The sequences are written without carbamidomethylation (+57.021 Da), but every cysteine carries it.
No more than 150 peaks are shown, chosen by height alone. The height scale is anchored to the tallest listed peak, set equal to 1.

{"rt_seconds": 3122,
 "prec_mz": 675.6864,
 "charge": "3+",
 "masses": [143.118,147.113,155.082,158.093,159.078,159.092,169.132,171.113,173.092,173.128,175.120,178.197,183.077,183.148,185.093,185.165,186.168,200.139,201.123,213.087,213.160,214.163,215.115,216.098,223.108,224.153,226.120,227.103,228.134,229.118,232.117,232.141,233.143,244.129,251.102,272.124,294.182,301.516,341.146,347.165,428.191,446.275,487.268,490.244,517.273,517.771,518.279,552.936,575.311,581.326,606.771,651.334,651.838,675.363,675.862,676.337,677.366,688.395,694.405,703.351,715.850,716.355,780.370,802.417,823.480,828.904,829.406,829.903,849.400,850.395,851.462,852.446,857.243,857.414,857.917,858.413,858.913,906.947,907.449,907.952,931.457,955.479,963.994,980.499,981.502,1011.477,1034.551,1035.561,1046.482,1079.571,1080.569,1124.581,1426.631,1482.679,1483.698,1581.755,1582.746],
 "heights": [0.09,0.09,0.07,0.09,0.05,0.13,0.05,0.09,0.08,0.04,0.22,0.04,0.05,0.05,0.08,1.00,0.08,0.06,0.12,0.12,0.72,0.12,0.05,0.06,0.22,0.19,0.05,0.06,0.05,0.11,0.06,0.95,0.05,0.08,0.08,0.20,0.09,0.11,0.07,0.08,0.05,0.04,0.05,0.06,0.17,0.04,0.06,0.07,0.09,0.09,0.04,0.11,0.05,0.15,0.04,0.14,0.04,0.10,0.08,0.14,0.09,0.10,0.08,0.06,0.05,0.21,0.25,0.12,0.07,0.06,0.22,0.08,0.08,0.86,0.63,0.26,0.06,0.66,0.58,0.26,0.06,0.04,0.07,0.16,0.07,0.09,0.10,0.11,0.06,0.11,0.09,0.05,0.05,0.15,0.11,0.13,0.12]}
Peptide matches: {"VLVGPEEVRDEVWAVDGR": "99%"}
PTMs: none
Formula: C89H141N25O29
Precursor mass error: +2.3 ppm
Intensity explained: 65%
Cleavages seen: 14 of 17
From protein: Amidohydrolase family protein (OGH68_08100, A0ABY6I397)
Residues: 13-30
Order taken from the database: V1-L2, V8-R9, A14-V15
Assignments:
internal AV-CO	143.118
internal GP	155.082
y1-NH3	158.093
imm. W	159.092
internal AV	171.113
y1	175.120
a2	185.165
a2 isotope	186.168
internal EV-CO	201.123
b2	213.160
b2 isotope	214.163
y2-NH3	215.115
internal PE	227.103
internal EV	229.118
y2	232.141
y2 isotope	233.143
internal VDG	272.124
y3	347.165
y5	517.273
y5 isotope	518.279
y11^2+	651.334
y11^2+ isotope	651.838
y6	703.351
y12^2+	715.850
y12^2+ isotope	716.355
y13^2+	780.370
y7	802.417
y14^2+	828.904
y14^2+ isotope	829.406
y14^2+ 2nd isotope	829.903
y15^2+	857.414
y15^2+ isotope	857.917
y15^2+ 2nd isotope	858.413
y15^2+ 3rd isotope	858.913
y16^2+	906.947
y16^2+ isotope	907.449
y16^2+ 2nd isotope	907.952
y8	931.457
y9	1046.482

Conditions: Organism: Streptomyces peucetius subsp. caesius. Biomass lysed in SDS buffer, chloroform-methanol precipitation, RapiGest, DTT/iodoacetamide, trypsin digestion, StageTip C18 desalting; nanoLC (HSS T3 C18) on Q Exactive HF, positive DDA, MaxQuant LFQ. The peptides result from digestion with trypsin. Which instrument and fragmentation? Q Exactive HF and HCD.